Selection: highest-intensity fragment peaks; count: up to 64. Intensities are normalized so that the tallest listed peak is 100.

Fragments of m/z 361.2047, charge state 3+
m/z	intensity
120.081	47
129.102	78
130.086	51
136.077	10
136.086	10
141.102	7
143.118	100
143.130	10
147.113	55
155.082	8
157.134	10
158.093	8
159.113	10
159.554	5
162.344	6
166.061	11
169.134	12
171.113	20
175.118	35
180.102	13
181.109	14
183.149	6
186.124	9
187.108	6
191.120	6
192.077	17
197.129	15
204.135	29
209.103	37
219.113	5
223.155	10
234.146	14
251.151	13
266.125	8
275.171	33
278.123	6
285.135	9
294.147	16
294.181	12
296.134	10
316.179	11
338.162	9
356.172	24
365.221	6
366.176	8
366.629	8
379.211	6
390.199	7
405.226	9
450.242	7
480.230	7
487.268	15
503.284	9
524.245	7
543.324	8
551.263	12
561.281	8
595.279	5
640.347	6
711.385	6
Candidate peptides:
1) IGISAHIDAGK - 0.99
Modified residues: none; Matched intensity: 45%; Bond coverage: 8 of 10; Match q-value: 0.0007; Species: Proteus mirabilis; Precursor neutral mass: 1080.592 Da; Order not fixed by the main ion series: I1-G2, I3-S4
Assignments:
  129.10 y1-H2O
  130.09 y1-NH3
  143.12 a2
  147.11 y1
  171.11 b2
  186.12 y2-H2O
  187.11 y2-NH3
  204.14 y2
  275.17 y3
  278.12 internal SAH-H2O
  296.13 internal SAH
  366.18 internal HID
  390.20 y4
  503.28 y5
  640.35 y6
  711.39 y7

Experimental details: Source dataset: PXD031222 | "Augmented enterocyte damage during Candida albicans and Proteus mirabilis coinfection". The study covers Candida albicans and Proteus mirabilis HI4320. Recorded for this sample: strain: HI4320; medium: KBM cell culture medium; treatment: none (unconditioned medium); time: 5 h. Peptides were generated by digestion with trypsin. The experiment used Q Exactive HF as its mass spectrometer.